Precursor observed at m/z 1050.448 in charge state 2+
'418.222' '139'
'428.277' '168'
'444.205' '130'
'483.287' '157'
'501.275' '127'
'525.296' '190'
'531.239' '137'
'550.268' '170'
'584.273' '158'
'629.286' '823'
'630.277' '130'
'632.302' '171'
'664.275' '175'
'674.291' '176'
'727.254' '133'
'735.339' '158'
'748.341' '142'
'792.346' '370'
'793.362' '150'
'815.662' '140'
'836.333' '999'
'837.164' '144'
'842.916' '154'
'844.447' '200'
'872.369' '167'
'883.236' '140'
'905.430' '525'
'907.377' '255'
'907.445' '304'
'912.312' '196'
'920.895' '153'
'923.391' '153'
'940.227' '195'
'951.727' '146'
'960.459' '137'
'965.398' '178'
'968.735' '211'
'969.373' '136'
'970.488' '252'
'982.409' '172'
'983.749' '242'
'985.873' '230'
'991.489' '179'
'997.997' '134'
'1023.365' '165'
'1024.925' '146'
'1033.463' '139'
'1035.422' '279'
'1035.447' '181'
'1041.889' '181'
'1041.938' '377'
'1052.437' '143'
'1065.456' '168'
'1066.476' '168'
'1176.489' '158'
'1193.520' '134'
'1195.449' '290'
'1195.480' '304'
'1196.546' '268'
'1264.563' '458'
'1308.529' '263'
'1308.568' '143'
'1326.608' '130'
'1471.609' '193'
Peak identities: y6 664.28; y8 +GD 836.33; y9 +A 907.38; y10 +Q 1035.42; y11 +C[+57.0215] 1195.45; y12 +L 1308.57; y13 +Y 1471.61; y18++ 965.40; b4 444.21; b6 +GQ 629.29; b7 +Y 792.35; b8 +L 905.43; b9 +C[+57.0215] 1065.46; b10 +Q 1193.52; b11 +A 1264.56; y5-H2O 531.24; b10-NH3 1176.49; p-NH3++ 1041.94
Interpretation: [+57.0215]-LSDAGQYLC[+57.0215]QAGDDSNSNK
P(correct): 40%
Other contenders: something unlisted [60%]

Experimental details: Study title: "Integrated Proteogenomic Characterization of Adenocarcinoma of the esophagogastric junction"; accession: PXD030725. organism=Homo sapiens. Proteomic and phosphoproteomic profiling of esophagogastric junction adenocarcinoma tumors and paired normal adjacent tissues from patients. The design supports tumor versus normal adjacent tissue comparisons and comparison of proteomic subtypes among tumors. Sample conditions: material: esophagogastric junction tissue. The digestion used trypsin. The measurements were made on autoflex.